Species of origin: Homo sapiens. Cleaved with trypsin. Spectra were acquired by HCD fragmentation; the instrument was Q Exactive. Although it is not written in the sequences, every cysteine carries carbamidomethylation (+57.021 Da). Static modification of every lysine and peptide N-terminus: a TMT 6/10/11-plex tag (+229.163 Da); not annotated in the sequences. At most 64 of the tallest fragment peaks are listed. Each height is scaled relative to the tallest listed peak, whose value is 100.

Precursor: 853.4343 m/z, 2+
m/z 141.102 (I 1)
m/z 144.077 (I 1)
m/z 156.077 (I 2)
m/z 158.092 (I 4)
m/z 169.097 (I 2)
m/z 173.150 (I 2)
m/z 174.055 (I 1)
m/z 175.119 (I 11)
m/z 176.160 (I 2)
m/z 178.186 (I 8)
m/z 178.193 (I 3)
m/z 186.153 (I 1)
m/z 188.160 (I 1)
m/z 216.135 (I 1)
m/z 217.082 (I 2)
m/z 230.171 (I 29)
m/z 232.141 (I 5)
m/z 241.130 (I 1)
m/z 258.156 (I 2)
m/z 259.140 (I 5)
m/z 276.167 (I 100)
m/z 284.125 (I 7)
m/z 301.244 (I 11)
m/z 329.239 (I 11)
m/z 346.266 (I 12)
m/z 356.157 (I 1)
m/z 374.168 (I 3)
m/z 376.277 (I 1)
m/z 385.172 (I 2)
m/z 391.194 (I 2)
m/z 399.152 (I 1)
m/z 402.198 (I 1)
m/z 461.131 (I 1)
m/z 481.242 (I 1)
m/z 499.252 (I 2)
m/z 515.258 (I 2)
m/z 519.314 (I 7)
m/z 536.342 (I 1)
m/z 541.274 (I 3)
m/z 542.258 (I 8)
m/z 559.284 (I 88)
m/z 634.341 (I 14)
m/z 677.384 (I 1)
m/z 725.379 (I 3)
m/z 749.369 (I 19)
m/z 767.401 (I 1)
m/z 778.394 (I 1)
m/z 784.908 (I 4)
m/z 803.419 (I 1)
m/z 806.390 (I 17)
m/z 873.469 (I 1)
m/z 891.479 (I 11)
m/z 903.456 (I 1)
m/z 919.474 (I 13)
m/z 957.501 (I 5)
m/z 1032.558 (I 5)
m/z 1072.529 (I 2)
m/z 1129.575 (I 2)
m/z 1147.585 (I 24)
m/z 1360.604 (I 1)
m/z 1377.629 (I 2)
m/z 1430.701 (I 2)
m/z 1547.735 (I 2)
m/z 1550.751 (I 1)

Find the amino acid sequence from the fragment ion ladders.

Precursor: m/z 853.4343; charge: 2+; neutral mass: 1704.854 Da.

y ladder, read from the C-terminal end, beginning with water plus a proton (19.018):
y1 175.119: +156.101 = R
y2 276.167: +101.048 = T
y3 391.194: +115.027 = D
y5 559.284: +168.090 = possibly A + P
y? 957.501: +398.217 = residues not identified by this step
y? 1072.529: +115.028 = D
y? 1377.629: +305.100 = residues not identified by this step
Intact peptide (MH+) less the final y ion: 328.23 = V with the terminal +229.16

b series, N-terminal end first, starting from the mass of a proton (1.007):
b1 329.239: +328.232 = V with the terminal +229.16
b2 519.314: +190.075 = W(+3.99)
b3 634.341: +115.027 = D
b4 749.369: +115.028 = D
b5 806.390: +57.021 = G
b6 919.474: +113.084 = L/I
b7 1032.558: +113.084 = L/I
b8 1147.585: +115.027 = D
b? 1430.701: +283.116 = possibly P + W
From the end of the b ladder to the whole peptide (MH+, less water): 257.15 = possibly R + T

These steps get as far as VW[Trp->Kynurenin]DDGLLD[gap 168.090]DTR, leaving the gaps open. Read L as L or I.

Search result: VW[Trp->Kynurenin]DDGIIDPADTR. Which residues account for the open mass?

168.090: PA, 168.090 by calculation
Calculated mass 1704.852 Da; observed 1704.854 Da.

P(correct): 0.90
Peak labels: 141.102 internal PA-CO; 158.092 y1-NH3; 169.097 internal PA; 175.119 y1; 217.082 internal DT; 230.171 intact tag; 258.156 y2-H2O; 259.140 y2-NH3; 276.167 y2; 284.125 internal DPA; 301.244 a1; 329.239 b1; 374.168 y3-NH3; 385.172 internal PADT; 391.194 y3; 399.152 internal DPAD; 519.314 b2; 541.274 y5-H2O; 542.258 y5-NH3; 559.284 y5; 634.341 b3; 749.369 b4; 778.394 a5; 806.390 b5; 891.479 a6; 919.474 b6; 957.501 y9; 1032.558 b7; 1072.529 y10; 1129.575 b8-H2O; 1147.585 b8; 1360.604 y12-NH3; 1377.629 y12; 1430.701 b11